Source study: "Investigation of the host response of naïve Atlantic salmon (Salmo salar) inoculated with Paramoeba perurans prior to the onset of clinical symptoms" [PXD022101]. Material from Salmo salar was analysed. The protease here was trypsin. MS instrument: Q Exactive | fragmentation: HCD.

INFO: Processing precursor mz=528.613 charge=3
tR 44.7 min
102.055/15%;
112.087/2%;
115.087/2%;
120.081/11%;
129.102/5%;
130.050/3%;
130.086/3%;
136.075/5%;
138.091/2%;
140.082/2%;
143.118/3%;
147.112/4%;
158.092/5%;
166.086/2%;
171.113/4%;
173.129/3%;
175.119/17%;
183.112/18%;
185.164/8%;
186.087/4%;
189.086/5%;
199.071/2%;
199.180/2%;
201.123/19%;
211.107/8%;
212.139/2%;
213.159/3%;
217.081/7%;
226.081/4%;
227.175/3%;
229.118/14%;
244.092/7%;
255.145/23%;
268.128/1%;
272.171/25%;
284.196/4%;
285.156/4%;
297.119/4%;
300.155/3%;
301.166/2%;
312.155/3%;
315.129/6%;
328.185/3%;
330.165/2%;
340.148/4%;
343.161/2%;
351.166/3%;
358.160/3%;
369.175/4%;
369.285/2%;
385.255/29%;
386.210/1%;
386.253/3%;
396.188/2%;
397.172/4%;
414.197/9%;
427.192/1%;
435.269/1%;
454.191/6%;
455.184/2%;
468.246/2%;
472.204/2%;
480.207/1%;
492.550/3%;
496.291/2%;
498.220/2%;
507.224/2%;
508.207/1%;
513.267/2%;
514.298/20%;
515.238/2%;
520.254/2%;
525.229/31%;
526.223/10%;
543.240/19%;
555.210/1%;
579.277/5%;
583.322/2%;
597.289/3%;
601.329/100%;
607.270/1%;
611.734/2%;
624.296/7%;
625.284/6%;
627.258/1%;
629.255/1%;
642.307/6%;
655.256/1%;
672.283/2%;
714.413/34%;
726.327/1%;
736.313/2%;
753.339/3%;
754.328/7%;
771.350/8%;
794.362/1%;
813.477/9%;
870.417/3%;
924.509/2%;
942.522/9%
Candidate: EVENAVEVISEIPR - 0.99
Molecular formula: C68H114N18O25; Monoisotopic mass: 1582.8203 Da; Intensity explained: 78%; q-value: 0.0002; Taxon: Salmo salar; Observed mass: 1582.817 Da
Peak assignments:
| m/z | ion |
|---|---|
| 102.055 | a1 |
| 112.087 | immonium R-NH3 |
| 143.118 | internal AV-CO |
| 158.092 | y1-NH3 |
| 171.113 | internal AV |
| 175.119 | y1 |
| 185.164 | internal VI-CO |
| 186.087 | internal NA |
| 189.086 | internal SE-CO |
| 199.071 | internal SE-H2O |
| 201.123 | a2 |
| 211.107 | b2-H2O |
| 213.159 | internal VI |
| 217.081 | internal SE |
| 226.081 | internal EN-H2O |
| 229.118 | b2 |
| 244.092 | internal EN |
| 255.145 | y2-NH3 |
| 272.171 | y2 |
| 285.156 | internal NAV |
| 297.119 | internal ENA-H2O |
| 300.155 | internal AVE |
| 301.166 | y5++ |
| 315.129 | internal ENA |
| 328.185 | internal VEV |
| 330.165 | a3 |
| 340.148 | b3-H2O |
| 343.161 | internal VEN |
| 358.160 | b3 |
| 385.255 | y3 |
| 414.197 | internal VENA |
| 454.191 | b4-H2O |
| 472.204 | b4 |
| 496.291 | y4-H2O |
| 514.298 | y4 |
| 525.229 | b5-H2O |
| 543.240 | b5 |
| 583.322 | y5-H2O |
| 601.329 | y5 |
| 624.296 | b6-H2O |
| 625.284 | b6-NH3 |
| 642.307 | b6 |
| 714.413 | y6 |
| 753.339 | b7-H2O |
| 754.328 | b7-NH3 |
| 771.350 | b7 |
| 813.477 | y7 |
| 870.417 | b8 |
| 924.509 | y8-H2O |
| 942.522 | y8 |